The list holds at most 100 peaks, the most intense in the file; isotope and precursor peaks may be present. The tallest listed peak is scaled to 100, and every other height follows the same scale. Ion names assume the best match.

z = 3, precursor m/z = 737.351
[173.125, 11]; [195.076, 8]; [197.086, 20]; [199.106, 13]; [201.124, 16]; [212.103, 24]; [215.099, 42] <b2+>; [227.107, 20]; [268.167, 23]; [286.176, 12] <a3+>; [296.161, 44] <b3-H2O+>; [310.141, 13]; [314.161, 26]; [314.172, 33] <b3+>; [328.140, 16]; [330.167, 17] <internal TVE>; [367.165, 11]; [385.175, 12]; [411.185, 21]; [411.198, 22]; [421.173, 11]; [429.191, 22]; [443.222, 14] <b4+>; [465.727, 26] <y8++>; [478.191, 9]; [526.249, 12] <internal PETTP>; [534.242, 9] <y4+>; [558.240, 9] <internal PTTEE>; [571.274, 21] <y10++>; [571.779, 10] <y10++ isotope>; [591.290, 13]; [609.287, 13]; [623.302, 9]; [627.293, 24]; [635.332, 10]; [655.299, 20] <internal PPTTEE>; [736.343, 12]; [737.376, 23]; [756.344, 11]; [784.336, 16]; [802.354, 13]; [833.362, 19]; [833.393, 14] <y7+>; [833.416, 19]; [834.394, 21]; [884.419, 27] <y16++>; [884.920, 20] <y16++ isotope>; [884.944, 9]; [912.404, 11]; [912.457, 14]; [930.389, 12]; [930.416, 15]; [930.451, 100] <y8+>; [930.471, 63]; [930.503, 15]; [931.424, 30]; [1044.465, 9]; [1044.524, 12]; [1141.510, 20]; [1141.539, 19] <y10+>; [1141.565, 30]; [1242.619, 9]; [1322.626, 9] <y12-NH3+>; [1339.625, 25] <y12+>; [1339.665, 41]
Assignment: (ac)-ATVEPETTPTPNPPTTEEEK (90%)
Molecular formula: C94H148N22O39; Cleavages seen: 8 of 19; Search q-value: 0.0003; Protein match: Eukaryotic translation initiation factor 4E (EIF4E, P06730); Position in protein: 2-21; Order not fixed by the main ion series: A1-T2, P5-T8, P9-T10, P11-N12, P14-T16, E17-K20

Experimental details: The biological material was derived from Homo sapiens. Shotgun proteome profiling of a human induced pluripotent stem cell line using a long monolithic silica C18 column without prefractionation. Replicate injections were measured to build a protein database; no experimental comparison is designed. Recorded for this sample: material: induced pluripotent stem cells; strain: 32R1-P32. Cleavage enzyme: trypsin. Acquisition was done on TripleTOF 5600.